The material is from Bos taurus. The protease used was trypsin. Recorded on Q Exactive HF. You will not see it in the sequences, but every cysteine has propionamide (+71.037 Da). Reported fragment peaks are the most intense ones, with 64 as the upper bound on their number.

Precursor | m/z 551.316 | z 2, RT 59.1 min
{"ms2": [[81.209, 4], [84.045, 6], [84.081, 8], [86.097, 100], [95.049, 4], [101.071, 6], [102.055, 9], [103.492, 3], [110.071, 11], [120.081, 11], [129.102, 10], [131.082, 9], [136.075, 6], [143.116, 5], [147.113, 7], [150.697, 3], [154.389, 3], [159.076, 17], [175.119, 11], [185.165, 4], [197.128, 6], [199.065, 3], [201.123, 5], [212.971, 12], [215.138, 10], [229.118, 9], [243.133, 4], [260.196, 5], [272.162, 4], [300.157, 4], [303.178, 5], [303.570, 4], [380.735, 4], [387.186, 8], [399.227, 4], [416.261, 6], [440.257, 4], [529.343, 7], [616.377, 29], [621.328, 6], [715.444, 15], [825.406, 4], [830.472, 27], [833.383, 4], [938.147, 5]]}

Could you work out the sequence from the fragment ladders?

Neutral precursor mass: 1100.617 Da, from m/z 551.316 at charge 2+.

Start at 19.018 (water plus a proton) and follow the y series from the C-terminus:
y1 175.119: +156.101 = R
y2 303.178: +128.059 = Q
y3 416.261: +113.083 = L/I
y4 529.343: +113.082 = L/I
y5 616.377: +87.034 = S
y6 715.444: +99.067 = V
y7 830.472: +115.028 = D
MH+ - last y ion: 271.15 = unidentified residues

b series, N-terminal residue first, counted from a proton (1.007):
b2 159.076: +158.069 = tentatively A + S, or G + T, order unknown
b3 272.162: +113.086 = L/I
b4 387.186: +115.024 = D

Sequence with mass gaps: <158.069>LDVSLLQR. Read L as L or I.

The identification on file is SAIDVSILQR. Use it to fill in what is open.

The gap of 158.069 is SA, calculated 158.069.
Total: 1100.619 Da calculated, 1100.617 Da from the precursor.

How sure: very strong, 99%
Labelled peaks: y1 at 175.12 | y2 at 303.18 | y3 at 416.26 | y4 at 529.34 | y5 at 616.38 | y6 at 715.44 | y7 at 830.47 | b2 at 159.08 | b3 at 272.16 | b4 at 387.19 | a2 at 131.08 | internal SI at 201.12 | internal ID at 229.12 | internal AID at 300.16 | imm(Q-NH3) at 84.05 | imm(L/I) at 86.10 | imm(Q) at 101.07